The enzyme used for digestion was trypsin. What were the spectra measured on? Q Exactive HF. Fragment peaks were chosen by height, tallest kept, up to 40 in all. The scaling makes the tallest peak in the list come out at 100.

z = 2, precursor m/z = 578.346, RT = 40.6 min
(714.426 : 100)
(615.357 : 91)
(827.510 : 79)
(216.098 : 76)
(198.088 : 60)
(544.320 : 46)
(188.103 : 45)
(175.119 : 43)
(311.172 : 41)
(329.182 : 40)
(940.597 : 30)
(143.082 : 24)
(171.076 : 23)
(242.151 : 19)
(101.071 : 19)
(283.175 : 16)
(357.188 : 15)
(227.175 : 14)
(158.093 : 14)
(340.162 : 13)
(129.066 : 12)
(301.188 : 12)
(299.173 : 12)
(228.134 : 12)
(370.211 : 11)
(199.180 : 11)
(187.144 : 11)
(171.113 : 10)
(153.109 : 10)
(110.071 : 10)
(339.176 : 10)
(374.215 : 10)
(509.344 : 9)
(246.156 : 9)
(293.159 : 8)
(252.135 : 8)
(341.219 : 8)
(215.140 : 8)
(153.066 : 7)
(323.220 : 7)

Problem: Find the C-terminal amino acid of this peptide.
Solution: The residue is arginine (R).

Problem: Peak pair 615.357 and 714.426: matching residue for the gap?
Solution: The step is 99.069; valine (V) has residue mass 99.068 and matches it.

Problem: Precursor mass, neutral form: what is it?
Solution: 1154.677 Da [(m/z − 1.00728) × 2].

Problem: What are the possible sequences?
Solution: NTLLVAGLQAR, almost certain

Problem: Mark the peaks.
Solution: 101.071 -> Imm-Q; 129.066 -> int AG; 158.093 -> y1-NH3; 171.113 -> int VA; 175.119 -> y1; 187.144 -> int TL-CO; 188.103 -> a2; 198.088 -> b2-H2O; 199.180 -> int LL-CO; 215.140 -> int TL; 216.098 -> b2; 227.175 -> int LL; 228.134 -> int VAG; 242.151 -> int LQ; 246.156 -> y2; 299.173 -> int GLQ; 301.188 -> a3; 311.172 -> b3-H2O; 329.182 -> b3; 341.219 -> int LVAG; 357.188 -> y3-NH3; 370.211 -> int AGLQ; 374.215 -> y3; 544.320 -> y5; 615.357 -> y6; 714.426 -> y7; 827.510 -> y8; 940.597 -> y9